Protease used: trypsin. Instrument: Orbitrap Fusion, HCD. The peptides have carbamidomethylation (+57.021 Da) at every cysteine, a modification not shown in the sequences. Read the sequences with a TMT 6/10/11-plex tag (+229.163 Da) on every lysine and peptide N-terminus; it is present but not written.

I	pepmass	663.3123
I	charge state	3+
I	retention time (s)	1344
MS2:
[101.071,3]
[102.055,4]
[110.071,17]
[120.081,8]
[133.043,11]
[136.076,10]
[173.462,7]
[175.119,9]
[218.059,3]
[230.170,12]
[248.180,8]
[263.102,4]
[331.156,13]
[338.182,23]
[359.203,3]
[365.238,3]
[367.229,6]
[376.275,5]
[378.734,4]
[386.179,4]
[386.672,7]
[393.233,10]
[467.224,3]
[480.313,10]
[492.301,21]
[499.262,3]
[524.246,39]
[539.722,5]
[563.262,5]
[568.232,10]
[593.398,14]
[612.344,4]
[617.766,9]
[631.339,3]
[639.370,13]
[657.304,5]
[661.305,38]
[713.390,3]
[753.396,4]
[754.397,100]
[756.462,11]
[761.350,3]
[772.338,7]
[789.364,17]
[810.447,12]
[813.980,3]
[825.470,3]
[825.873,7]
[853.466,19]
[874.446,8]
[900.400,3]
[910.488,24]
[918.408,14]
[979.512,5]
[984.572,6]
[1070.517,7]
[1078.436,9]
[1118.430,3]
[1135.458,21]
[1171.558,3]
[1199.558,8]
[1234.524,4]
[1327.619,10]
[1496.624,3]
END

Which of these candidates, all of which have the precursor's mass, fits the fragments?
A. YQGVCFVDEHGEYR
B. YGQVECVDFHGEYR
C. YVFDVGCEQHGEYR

Answer: C (YVFDVGCEQHGEYR). b and y ions matched to peaks: 10 for A, 10 for B and 26 for C.

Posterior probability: 0.99
Peaks accounted for: y1+ at 175.119 | y2+ at 338.182 | y3+ at 467.224 | y4+ at 524.246 | y5+ at 661.305 | y5++ at 331.156 | y6+ at 789.364 | y7+ at 918.408 | y8+ at 1078.436 | y8++ at 539.722 | y9+ at 1135.458 | y9++ at 568.232 | y10+ at 1234.524 | y10++ at 617.766 | y12+ at 1496.624 | b1+ at 393.233 | b2+ at 492.301 | b3+ at 639.370 | b4+ at 754.397 | b5+ at 853.466 | b6+ at 910.488 | b7+ at 1070.517 | b8+ at 1199.558 | b9+ at 1327.619 | b11++ at 761.350 | b12++ at 825.873 | y6-NH3+ at 772.338 | y6-H2O++ at 386.179 | y6-NH3++ at 386.672 | y7-H2O+ at 900.400 | y9-NH3+ at 1118.430 | a1+ at 365.238 | a5+ at 825.470 | a8+ at 1171.558 | precursor-H2O+++ at 657.304 | internal GC at 218.059 | internal FD at 263.102 | imm Q at 101.071 | imm E at 102.055 | imm H at 110.071 | imm F at 120.081 | imm C(cam) at 133.043 | imm Y at 136.076 | cleaved tag at 230.170